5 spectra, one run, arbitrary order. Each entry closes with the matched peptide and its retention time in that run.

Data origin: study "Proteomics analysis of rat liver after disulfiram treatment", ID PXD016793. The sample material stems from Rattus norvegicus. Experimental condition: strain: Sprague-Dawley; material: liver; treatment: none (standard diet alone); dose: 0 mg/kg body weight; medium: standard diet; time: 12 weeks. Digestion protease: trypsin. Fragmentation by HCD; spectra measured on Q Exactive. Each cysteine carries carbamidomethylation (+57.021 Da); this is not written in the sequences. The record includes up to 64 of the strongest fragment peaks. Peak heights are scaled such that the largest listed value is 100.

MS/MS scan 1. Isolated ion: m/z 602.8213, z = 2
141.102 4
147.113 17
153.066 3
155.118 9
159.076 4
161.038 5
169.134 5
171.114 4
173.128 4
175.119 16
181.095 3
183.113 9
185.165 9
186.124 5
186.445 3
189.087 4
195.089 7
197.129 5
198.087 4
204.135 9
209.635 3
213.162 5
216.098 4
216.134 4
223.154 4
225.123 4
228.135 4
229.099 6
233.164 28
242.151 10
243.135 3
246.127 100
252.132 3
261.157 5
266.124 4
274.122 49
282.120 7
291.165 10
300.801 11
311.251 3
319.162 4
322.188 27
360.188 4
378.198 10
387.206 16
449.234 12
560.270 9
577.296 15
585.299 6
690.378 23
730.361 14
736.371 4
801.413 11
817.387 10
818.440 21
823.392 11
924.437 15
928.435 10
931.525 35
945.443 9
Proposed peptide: CLLQIQASSGK
Match confidence: 0.99
Peak annotations:
147.11 → y1
159.08 → internal AS
186.12 → y2-H2O
204.14 → y2
225.12 → y5++
242.15 → internal LQ
246.13 → a2
274.12 → b2
291.17 → y3
360.19 → y4-H2O
378.20 → y4
387.21 → b3
449.23 → y5
560.27 → y6-NH3
577.30 → y6
690.38 → y7
801.41 → y8-NH3
818.44 → y8
931.53 → y9
Recorded at 74.5 min

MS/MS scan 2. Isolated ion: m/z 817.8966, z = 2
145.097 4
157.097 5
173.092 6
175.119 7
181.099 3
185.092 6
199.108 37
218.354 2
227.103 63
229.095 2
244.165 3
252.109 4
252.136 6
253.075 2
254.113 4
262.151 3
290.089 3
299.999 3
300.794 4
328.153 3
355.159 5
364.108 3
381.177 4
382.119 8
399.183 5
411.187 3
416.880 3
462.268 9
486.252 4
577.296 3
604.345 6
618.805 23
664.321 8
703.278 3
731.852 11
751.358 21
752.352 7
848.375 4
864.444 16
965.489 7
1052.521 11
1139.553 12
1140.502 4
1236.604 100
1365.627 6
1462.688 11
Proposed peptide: ATPEPSSTLSSDTVSR
Match confidence: 0.99
Peak annotations:
145.10 → a2
157.10 → internal PS-CO
173.09 → b2
175.12 → y1
181.10 → internal TP-H2O
185.09 → internal PS
199.11 → internal TP
227.10 → internal PE
252.14 → b3-H2O
262.15 → y2
328.15 → internal TPE
381.18 → b4-H2O
399.18 → b4
411.19 → internal PEPS
462.27 → y4
486.25 → internal PSSTL
577.30 → y5
618.81 → y12++
664.32 → y6
731.85 → y14++
751.36 → y7
864.44 → y8
965.49 → y9
1052.52 → y10
1139.55 → y11
1236.60 → y12
1365.63 → y13
1462.69 → y14
Recorded at 59.9 min

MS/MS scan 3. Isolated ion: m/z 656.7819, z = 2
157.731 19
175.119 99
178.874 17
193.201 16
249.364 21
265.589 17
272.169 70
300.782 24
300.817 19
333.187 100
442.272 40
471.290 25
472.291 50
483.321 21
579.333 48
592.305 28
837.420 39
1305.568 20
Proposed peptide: ADCEEEHGIPR
Match confidence: 0.99
Peak annotations:
175.12 → y1
272.17 → y2
442.27 → y4
579.33 → y5
837.42 → y7
Recorded at 34.5 min

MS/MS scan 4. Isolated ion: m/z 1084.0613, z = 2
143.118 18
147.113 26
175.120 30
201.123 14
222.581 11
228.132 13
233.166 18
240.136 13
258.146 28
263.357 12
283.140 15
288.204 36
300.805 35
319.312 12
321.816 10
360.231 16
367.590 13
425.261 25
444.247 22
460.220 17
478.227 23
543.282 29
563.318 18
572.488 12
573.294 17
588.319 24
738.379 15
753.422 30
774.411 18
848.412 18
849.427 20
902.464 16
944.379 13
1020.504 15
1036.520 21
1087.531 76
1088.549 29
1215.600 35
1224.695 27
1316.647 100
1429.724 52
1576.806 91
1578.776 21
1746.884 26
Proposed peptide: GLSYGIFITQGQQWYHLR
Match confidence: 0.99
Peak annotations:
143.12 → a2
175.12 → y1
201.12 → internal LS
240.14 → b3-H2O
258.15 → b3
288.20 → y2
425.26 → y3
460.22 → b5-H2O
478.23 → b5
573.29 → b6-H2O
588.32 → y4
738.38 → b7
774.41 → y5
902.46 → y6
1087.53 → y8
1215.60 → y9
1316.65 → y10
1429.72 → y11
1576.81 → y12
1746.88 → y14
Recorded at 132.6 min

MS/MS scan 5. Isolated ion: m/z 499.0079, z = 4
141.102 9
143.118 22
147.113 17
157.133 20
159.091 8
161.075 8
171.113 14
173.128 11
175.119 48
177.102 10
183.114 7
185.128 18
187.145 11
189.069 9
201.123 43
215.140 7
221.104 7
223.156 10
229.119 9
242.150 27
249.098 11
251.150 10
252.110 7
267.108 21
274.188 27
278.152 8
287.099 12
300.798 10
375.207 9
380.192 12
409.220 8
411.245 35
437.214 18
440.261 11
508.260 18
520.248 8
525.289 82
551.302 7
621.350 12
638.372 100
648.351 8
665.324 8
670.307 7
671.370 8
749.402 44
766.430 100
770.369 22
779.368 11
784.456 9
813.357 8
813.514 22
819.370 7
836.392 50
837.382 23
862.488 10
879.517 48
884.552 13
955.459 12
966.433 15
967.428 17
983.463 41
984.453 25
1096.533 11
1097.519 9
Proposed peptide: MGLEHIDNGFLQLNHVR
Match confidence: 0.99
Peak annotations:
143.12 → internal GL-CO
161.08 → a2
171.11 → internal GL
175.12 → y1
189.07 → b2
201.12 → internal ID-CO
223.16 → internal HI-CO
229.12 → internal ID
242.15 → internal LQ
249.10 → internal EH-H2O
251.15 → internal HI
252.11 → internal NH
267.11 → internal EH
274.19 → y2
287.10 → internal DNG
375.21 → y6-NH3++
380.19 → internal LEH
411.25 → y3
437.21 → internal GLEH
440.26 → y7++
508.26 → y4-NH3
525.29 → y4
621.35 → y5-NH3
638.37 → y5
749.40 → y6-NH3
766.43 → y6
862.49 → y7-NH3
879.52 → y7
967.43 → b9
Recorded at 105.0 min